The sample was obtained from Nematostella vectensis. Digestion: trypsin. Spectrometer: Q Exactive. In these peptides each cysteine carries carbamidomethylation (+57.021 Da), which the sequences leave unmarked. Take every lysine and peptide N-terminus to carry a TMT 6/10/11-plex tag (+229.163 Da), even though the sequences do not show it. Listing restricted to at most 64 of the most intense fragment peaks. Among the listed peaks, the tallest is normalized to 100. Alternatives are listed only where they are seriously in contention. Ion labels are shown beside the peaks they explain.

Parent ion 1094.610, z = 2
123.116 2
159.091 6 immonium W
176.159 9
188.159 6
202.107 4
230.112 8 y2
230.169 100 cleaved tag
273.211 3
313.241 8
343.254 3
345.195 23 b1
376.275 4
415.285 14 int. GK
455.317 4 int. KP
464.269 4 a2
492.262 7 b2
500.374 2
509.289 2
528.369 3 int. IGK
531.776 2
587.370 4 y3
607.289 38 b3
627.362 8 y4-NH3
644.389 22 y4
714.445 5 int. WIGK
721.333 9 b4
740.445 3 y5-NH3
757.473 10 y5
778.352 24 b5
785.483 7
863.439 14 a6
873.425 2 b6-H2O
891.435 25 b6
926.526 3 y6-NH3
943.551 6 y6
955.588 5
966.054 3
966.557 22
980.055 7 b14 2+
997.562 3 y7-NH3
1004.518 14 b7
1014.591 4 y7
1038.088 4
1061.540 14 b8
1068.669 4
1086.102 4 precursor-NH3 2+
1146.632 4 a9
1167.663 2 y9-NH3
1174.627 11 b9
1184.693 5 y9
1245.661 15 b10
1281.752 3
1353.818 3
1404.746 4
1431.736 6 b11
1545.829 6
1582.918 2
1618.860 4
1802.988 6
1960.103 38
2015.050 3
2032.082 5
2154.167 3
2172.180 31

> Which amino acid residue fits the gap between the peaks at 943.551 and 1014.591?
The residue mass of alanine (A) is 71.037, which matches the gap of 71.040.

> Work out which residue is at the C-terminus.
It is asparagine (N).

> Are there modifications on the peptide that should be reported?
The answer is no.

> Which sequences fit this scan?
DFDNGILGLAWIGKPN
Certainty: 99%

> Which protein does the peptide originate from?
ADAM10 endopeptidase (NEMVEDRAFT_v1g175837, A7SZR7), residues 299 to 314.

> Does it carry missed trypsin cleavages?
No missed sites.

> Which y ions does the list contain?
y2, y3, y4, y5, y6, y7 and y9.